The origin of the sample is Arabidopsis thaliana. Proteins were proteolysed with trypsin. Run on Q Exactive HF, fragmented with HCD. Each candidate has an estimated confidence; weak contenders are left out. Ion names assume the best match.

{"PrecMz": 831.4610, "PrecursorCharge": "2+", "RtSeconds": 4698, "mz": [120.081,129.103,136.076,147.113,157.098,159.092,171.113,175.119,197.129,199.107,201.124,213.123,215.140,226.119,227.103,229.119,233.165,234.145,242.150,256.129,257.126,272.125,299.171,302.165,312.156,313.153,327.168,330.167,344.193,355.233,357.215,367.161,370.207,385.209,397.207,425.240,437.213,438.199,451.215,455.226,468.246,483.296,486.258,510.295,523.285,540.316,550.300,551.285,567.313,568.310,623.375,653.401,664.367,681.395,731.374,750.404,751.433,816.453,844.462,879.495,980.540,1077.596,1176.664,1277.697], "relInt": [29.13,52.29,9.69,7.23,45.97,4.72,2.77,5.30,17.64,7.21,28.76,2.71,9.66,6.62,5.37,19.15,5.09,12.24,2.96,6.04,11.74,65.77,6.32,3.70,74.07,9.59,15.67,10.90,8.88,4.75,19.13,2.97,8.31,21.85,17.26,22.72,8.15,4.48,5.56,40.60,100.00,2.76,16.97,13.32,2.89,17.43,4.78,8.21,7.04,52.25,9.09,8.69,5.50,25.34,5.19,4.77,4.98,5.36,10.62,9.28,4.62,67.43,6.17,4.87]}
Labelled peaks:
  147.113 y1 +K
  234.145 y2 +S
  397.207 y3 +Y
  510.295 y4 +I
  623.375 y5 +I
  751.433 y6 +Q
  879.495 y8 +GA
  980.540 y9 +T
  1077.596 y10 +P
  1176.664 y11 +V
  157.098 b1 +(carb)-I
  272.125 b2 +D
  385.209 b3 +I
  486.258 b4 +T
  468.246 b4-H2O
  567.313 b5-H2O
  664.367 b6-H2O
  129.103 a1
  357.215 a3
  171.113 internal PT-CO
  197.129 internal VP
  199.107 internal PT
  201.124 internal TV
  215.140 internal IT
  229.119 internal DI
  242.150 internal QI
  256.129 internal PTG
  257.126 internal GAQ
  312.156 internal DIT-H2O
  327.168 internal PTGA
  330.167 internal DIT
  355.233 internal QII
  370.207 internal GAQI
  455.226 internal PTGAQ
  568.310 internal PTGAQI
  136.076 immonium Y
Best hit: (carb)-IDITVPTGAQIIYSK
How sure: 0.90
Modified residues: carbamylation on the N-terminus
Molecular formula: C75H124N18O24
Bond coverage: 13 of 14
Protein's organism: Arabidopsis thaliana
Neutral mass: 1660.907 Da
Order taken from the database: G8-A9